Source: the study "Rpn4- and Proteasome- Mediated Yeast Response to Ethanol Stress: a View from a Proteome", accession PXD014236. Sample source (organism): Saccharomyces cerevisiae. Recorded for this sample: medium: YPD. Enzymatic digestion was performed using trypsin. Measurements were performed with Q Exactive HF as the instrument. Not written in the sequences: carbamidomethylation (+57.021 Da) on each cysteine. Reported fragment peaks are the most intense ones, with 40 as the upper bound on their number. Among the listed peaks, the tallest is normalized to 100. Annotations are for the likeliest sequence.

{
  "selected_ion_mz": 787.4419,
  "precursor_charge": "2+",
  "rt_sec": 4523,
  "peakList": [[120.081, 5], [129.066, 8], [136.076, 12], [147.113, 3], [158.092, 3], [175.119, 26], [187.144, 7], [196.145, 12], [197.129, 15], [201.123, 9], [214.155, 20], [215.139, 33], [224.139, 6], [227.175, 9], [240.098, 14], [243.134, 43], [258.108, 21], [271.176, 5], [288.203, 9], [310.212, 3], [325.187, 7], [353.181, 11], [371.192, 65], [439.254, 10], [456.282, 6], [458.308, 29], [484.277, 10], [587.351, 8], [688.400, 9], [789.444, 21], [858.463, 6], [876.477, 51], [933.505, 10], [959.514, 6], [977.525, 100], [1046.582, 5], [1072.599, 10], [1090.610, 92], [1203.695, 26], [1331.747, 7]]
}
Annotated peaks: 175.119 is y1, 288.203 is y2, 458.308 is y4, 587.351 is y5, 688.400 is y6, 789.444 is y7, 876.477 is y8, 977.525 is y9, 1090.610 is y10, 1203.695 is y11, 1331.747 is y12, 243.134 is b2, 371.192 is b3, 484.277 is b4, 158.092 is y1-NH3, 271.176 is y2-NH3, 858.463 is y8-H2O, 959.514 is y9-H2O, 1072.599 is y10-H2O, 353.181 is b3-H2O, 215.139 is a2, 456.282 is a4, 227.175 is internal IL, 240.098 is internal EQ-H2O, 258.108 is internal EQ
Candidate peptides:
- IEQILTSTTEGILR (99%)
Mods: none; Formula: C68H120N18O24; Error: -1.9 ppm; Matched intensity: 82%; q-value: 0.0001; Organism: Saccharomyces cerevisiae